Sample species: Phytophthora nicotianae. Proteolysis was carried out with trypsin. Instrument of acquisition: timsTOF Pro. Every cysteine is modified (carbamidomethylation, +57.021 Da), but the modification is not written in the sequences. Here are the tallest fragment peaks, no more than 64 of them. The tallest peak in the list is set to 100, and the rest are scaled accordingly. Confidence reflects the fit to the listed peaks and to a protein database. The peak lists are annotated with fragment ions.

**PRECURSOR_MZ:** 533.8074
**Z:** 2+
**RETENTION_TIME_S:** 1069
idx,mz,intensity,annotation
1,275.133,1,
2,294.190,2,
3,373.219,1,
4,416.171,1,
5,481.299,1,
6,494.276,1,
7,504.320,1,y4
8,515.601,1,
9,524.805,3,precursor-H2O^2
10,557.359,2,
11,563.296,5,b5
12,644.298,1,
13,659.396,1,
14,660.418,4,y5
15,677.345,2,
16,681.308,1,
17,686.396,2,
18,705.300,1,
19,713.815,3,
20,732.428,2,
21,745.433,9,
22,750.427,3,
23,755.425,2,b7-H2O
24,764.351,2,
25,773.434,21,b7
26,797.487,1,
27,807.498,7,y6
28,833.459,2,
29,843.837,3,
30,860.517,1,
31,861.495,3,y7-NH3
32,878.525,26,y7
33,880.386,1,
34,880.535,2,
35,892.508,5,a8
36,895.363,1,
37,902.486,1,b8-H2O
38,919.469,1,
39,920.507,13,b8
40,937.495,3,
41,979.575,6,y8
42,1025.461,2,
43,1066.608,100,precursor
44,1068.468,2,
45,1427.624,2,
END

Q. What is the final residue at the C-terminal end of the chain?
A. K = lysine.

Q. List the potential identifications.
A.
1. STAFRPIFK (almost certain)